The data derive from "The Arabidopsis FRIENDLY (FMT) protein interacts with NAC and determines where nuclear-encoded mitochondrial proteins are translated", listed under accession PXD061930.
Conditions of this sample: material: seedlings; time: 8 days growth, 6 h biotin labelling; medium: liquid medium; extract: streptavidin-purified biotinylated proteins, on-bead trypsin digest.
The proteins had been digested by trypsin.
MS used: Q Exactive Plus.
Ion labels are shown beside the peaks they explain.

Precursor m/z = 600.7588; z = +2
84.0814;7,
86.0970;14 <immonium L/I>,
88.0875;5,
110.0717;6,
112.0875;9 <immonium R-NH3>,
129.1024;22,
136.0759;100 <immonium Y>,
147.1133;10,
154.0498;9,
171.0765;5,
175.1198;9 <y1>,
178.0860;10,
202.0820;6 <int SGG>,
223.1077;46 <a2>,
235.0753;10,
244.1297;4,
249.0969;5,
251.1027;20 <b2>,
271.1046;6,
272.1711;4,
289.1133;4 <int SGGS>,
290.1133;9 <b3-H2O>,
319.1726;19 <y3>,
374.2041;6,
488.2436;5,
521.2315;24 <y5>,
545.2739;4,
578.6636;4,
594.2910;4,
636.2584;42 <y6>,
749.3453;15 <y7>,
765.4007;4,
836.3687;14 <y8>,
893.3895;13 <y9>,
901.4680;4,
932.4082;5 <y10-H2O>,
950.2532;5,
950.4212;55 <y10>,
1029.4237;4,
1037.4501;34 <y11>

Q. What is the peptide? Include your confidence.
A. YSGGSIDSDSGR, almost certain

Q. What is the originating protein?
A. CLIP-associated protein (CLASP, Q8RWY6), residues 1068 to 1079 (shared; other genes: 2).

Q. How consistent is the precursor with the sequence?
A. The theoretical m/z is 600.7600, which gives an error of -2.0 ppm.

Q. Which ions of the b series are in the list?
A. b2.

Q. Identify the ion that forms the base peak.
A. At m/z 136.0759: immonium Y, corresponding to the immonium ion of tyrosine.